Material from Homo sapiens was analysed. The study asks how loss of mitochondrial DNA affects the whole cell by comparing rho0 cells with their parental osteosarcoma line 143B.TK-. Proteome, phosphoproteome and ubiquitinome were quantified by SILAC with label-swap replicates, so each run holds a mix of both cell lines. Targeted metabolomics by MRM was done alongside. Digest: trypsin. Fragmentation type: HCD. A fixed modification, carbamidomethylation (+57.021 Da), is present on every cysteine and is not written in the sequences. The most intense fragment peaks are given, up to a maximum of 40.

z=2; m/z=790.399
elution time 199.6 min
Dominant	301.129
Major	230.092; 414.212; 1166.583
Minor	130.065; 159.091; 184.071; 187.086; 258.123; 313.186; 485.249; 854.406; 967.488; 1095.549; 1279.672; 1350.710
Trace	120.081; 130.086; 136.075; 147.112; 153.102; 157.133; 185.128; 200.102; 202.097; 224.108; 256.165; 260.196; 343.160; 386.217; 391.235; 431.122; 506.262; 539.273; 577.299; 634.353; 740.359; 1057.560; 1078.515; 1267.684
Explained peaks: 147.112 y1 +K; 260.196 y2 +L; 391.235 y3 +M; 506.262 y4 +D; 577.299 y5 +A; 740.359 y6 +Y; 854.406 y7 +N; 967.488 y8 +L; 1095.549 y9 +Q; 1166.583 y10 +A; 1279.672 y11 +I; 1350.710 y12 +A; 230.092 b1 +(+43.01)-W; 301.129 b2 +A; 414.212 b3 +I; 485.249 b4 +A; 130.086 y1-NH3; 1078.515 y9-NH3; 539.273 y9-H2O²⁺; 202.097 a1; 386.217 a3; 157.133 internal AI-CO; 185.128 internal AI; 200.102 internal AQ; 256.165 internal AIA; 313.186 internal IAQ; 136.075 imm(Y); 159.091 imm(W)
Rank 1: (+43.01)-WAIAQLNYADMLK - confident
Formula: C72H110N18O20S
Theoretical neutral mass: 1578.7864 Da
Explained intensity: 83%
Bonds covered: 12 of 12
Protein: Cytoplasmic dynein 1 heavy chain 1 (DYNC1H1, Q14204)
Location: 3395-3407
Species: Homo sapiens